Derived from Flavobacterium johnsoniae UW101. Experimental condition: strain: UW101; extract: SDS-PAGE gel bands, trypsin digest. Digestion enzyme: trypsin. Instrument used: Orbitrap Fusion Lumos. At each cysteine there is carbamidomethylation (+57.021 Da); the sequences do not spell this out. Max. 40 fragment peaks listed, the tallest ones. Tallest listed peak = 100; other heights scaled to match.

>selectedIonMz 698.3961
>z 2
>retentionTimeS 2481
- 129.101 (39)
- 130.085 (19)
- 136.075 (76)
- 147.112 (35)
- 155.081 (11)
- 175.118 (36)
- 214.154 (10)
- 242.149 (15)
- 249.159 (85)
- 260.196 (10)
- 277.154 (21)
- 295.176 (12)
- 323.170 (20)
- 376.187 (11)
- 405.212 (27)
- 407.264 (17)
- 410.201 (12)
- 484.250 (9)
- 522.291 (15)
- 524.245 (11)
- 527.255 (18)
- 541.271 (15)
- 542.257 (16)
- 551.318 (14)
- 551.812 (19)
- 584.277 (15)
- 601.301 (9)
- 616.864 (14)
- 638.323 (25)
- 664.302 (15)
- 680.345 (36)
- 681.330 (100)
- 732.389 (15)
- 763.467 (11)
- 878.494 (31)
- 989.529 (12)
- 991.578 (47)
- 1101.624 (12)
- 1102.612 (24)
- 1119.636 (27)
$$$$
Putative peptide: YLQIDKLDFIK
Reliability: 99%
PTMs: none | Molecular formula: C67H106N14O18 | Monoisotopic mass: 1394.7810 Da | Error: -2.4 ppm | Explained intensity: 61% | Backbone bonds with an ion: 9 of 10 | Taxon: Flavobacterium johnsoniae | Stretches of unproven order: K6-L7
Fragment ions:
* 249.159 = a(2)
* 136.075 = Y immonium
* 991.578 = y(8)
* 129.101 = y(1)-18
* 147.112 = y(1)
* 878.494 = y(7)
* 405.212 = b(3)
* 1119.636 = y(9)
* 1102.612 = y(9)-17
* 277.154 = b(2)
* 551.812 = y(9)-17^2
* 130.085 = y(1)-17
* 407.264 = y(3)
* 522.291 = y(4)
* 242.149 = int(LQ)
* 616.864 = y(10)^2
* 551.318 = y(9)-18^2
* 989.529 = b(8)
* 1101.624 = y(9)-18
* 763.467 = y(6)
* 376.187 = int(LDF)
* 214.154 = int(LQ-28)
* 260.196 = y(2)